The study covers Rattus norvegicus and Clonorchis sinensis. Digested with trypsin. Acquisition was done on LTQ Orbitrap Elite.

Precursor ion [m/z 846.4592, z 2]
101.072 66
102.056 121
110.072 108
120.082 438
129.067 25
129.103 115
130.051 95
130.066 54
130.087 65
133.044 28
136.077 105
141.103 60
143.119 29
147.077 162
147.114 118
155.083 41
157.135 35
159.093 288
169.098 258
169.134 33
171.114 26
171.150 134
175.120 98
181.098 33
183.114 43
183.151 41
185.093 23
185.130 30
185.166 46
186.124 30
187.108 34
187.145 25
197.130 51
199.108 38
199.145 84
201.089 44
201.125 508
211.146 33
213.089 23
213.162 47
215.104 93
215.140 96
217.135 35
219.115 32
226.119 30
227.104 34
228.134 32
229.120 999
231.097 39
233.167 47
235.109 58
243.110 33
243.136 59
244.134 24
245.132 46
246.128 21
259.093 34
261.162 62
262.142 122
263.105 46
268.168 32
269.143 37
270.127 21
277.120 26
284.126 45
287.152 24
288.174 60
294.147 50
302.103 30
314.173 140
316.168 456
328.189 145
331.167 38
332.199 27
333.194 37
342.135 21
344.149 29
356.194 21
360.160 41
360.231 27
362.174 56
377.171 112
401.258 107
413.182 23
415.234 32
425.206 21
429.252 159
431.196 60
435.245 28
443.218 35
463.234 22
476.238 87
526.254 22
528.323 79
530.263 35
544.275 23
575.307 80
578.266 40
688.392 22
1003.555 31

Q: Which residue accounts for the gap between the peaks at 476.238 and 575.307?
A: Difference 99.069, in line with valine (V) (residue mass 99.068).

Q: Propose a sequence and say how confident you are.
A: VEVVDFPAFIVVDDK
Assignment confidence: very strong

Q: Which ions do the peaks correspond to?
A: 102.056: imm(E), 120.082: imm(F), 129.103: y1-H2O, 130.087: y1-NH3, 147.114: y1, 201.125: a2, 229.120: b2, 244.134: y2-H2O, 262.142: y2, 314.173: int VVD, 316.168: int FPA, 328.189: b3, 332.199: int AFI, 360.160: int DFP, 360.231: int FIV, 362.174: int VDF, 377.171: y3, 429.252: int PAFI, 431.196: int DFPA, 443.218: int EVVD, 463.234: int FPAF, 476.238: y4, 528.323: int PAFIV, 575.307: y5, 688.392: y6, 1003.555: y9